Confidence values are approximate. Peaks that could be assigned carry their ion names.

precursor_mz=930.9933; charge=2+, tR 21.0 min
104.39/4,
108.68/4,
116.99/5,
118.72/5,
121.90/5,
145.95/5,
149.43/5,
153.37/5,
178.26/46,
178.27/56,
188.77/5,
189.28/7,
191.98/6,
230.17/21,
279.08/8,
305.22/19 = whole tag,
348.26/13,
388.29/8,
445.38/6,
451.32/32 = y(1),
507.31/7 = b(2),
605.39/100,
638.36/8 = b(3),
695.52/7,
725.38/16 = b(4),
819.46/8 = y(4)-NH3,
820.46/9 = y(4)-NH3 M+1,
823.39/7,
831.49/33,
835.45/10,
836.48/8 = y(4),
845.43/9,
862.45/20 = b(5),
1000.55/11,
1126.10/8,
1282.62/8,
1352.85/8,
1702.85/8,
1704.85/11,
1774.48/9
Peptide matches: {"(+304.21)-TTMSHYQQEK(+304.21)": "99%"}
Mods: a TMTpro tag on the N-terminus and a TMTpro tag on K10
Elemental formula: C68[13C]14H131N17[15N]4O25S
Calculated monoisotopic mass: 1859.9697 Da
Precursor error: +1.3 ppm
Bond coverage: 6 of 9
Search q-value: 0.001
Protein match: Myomesin-1 (Myom1, Q62234)
Protein positions: 24-33
Stretches of unproven order: T1-T2, Q7-E9

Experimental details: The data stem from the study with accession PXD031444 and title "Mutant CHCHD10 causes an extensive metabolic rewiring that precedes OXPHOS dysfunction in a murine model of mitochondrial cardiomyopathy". Species sampled: Mus musculus. Digestion enzyme: trypsin. The spectra come from Orbitrap Fusion Lumos, and fragmentation was by HCD.